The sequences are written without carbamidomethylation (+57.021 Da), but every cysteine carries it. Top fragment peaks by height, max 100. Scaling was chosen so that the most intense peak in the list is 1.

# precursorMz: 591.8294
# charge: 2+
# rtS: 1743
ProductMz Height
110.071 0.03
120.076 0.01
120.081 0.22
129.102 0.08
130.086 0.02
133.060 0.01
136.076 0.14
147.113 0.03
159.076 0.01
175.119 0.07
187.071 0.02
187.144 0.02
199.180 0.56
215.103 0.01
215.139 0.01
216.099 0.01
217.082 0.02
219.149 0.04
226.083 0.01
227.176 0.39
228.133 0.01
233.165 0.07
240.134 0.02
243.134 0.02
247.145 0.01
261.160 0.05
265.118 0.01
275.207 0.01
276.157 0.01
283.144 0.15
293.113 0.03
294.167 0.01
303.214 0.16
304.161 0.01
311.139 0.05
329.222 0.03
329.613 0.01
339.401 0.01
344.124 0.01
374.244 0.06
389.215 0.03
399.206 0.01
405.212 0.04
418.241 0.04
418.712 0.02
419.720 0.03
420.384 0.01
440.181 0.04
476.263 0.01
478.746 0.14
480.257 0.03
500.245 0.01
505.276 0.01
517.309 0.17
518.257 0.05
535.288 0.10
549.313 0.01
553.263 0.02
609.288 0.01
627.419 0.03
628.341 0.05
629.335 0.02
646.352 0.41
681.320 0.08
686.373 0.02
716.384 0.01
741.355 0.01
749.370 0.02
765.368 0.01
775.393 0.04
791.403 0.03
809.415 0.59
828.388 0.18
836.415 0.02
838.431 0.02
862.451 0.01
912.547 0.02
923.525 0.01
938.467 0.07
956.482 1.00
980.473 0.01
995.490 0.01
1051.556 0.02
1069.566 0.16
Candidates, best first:
#1 ILFYEVDRK - confident
PTMs: none
Molecular formula: C56H87N13O15
Theoretical neutral mass: 1181.6445 Da
Share of listed intensity explained: 81%
Cleavages seen: 8 of 8
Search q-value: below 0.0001
From protein: Tetratricopeptide repeat protein (Fjoh_4866, A5FA96)
Taxon: Flavobacterium johnsoniae
Order not fixed by the main ion series: none
Matched peaks: imm F = 120.081, y1-H2O = 129.102, y1-NH3 = 130.086, imm Y = 136.076, y1 = 147.113, a2 = 199.180, internal VD = 215.103, b2 = 227.176, internal LF-CO = 233.165, internal LF = 261.160, internal YE-CO = 265.118, internal FY-CO = 283.144, internal YE = 293.113, y2 = 303.214, internal FY = 311.139, b3 = 374.244, y6^2 = 405.212, y3 = 418.241, internal FYE = 440.181, y7^2 = 478.746, internal EVDR = 500.245, y4 = 517.309, y8^2 = 535.288, internal LFYE = 553.263, y5-H2O = 628.341, y5 = 646.352, y6-H2O = 791.403, y6 = 809.415, y7-H2O = 938.467, y7 = 956.482, y8-H2O = 1051.556, y8 = 1069.566

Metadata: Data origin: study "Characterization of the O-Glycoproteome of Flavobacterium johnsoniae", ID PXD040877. The sample material stems from Flavobacterium johnsoniae UW101. Sample conditions: strain: UW101; extract: SDS-PAGE gel bands, trypsin digest. The protease used was trypsin. Mass spectrometer used: Orbitrap Fusion Lumos.